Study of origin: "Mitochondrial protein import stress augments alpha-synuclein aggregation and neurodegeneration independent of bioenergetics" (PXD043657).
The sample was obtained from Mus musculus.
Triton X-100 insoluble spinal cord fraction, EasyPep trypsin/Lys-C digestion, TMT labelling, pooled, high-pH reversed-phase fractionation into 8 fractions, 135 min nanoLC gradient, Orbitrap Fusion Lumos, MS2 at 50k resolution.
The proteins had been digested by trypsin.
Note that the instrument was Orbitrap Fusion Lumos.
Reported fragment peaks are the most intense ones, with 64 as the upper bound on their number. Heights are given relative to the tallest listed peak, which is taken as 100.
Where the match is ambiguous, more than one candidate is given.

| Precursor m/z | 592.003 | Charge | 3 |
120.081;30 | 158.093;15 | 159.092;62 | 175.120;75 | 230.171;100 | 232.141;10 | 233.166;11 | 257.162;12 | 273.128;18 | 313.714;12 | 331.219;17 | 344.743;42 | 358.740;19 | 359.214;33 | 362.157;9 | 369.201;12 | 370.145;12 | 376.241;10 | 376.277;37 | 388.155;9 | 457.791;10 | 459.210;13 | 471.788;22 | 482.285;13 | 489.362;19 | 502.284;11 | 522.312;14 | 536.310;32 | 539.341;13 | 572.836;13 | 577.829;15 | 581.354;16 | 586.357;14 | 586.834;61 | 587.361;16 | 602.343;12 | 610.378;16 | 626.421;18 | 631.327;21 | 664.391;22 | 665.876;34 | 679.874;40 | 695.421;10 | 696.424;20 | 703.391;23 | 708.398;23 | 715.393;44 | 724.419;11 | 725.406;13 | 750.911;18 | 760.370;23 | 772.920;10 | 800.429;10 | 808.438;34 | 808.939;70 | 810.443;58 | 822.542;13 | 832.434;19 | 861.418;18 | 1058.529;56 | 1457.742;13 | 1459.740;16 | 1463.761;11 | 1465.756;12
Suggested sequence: [TMT6plex]-EK[TMT6plex]PEETWAAVR, 99%
Mods: a TMT 6/10/11-plex tag on the N-terminus and a TMT 6/10/11-plex tag on K2
Formula: C74[13C]8H130N18[15N]2O23
Theoretical neutral mass: 1772.9827 Da
Matched intensity: 46%
Cleavages seen: 9 of 10
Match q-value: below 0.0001
From protein: Catenin alpha-3 (Ctnna3, Q65CL1)
Residues: 862-872
Measured neutral mass: 1772.987 Da
Fragment assignments:
158.093  y1-NH3+
159.092  imm. W
175.120  y1+
230.171  cleaved tag
257.162  y2-NH3+
331.219  a1+
358.740  b2++
359.214  b1+
471.788  b4++
536.310  b5++
577.829  b6-H2O++
586.834  b6++
602.343  y5+
679.874  b7++
703.391  y6+
708.398  y10++
715.393  b8++
750.911  b9++
832.434  y7+
1058.529  y9+